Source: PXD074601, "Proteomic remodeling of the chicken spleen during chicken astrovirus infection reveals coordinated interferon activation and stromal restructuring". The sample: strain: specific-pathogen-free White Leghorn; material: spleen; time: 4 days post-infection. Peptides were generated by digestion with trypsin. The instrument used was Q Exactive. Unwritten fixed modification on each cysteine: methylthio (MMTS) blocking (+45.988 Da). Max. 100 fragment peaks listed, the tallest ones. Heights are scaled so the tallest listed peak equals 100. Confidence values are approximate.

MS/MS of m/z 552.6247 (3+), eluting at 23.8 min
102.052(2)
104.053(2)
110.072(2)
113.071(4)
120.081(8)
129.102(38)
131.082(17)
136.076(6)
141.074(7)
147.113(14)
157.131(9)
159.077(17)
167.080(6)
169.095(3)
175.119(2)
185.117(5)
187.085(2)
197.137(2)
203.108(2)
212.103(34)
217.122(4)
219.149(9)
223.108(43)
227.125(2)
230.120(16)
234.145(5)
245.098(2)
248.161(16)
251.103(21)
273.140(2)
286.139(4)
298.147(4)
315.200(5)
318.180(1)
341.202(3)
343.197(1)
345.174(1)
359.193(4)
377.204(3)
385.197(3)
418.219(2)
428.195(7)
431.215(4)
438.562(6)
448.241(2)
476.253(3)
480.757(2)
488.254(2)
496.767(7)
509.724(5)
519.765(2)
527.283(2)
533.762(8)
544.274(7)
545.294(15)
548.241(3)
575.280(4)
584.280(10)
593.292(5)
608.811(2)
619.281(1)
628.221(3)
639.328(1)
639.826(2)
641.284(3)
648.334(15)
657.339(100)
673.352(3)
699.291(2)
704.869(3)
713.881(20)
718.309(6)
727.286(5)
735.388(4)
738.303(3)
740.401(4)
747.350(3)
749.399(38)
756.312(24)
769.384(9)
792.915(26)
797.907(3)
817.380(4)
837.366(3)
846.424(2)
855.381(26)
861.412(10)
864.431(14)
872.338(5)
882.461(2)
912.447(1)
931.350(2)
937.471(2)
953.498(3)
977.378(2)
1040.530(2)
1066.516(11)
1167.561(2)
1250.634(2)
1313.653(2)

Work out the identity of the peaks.
129.102 is y1-H2O, 131.082 is a2, 147.113 is y1, 159.077 is b2, 169.095 is int(PA), 212.103 is b3-H2O, 248.161 is y2, 315.200 is a4, 343.197 is b4, 359.193 is y3-H2O, 377.204 is y3, 431.215 is y4-NH3, 448.241 is y4, 476.253 is y12^3, 527.283 is y5-H2O, 545.294 is y5, 608.811 is y10^2, 648.334 is y11-H2O^2, 657.339 is y11^2, 713.881 is y12^2, 740.401 is y13-H2O^2, 749.399 is y13^2, 769.384 is int(PEREEK), 792.915 is y14^2

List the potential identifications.
* ASALPEREEKPAETK | 99%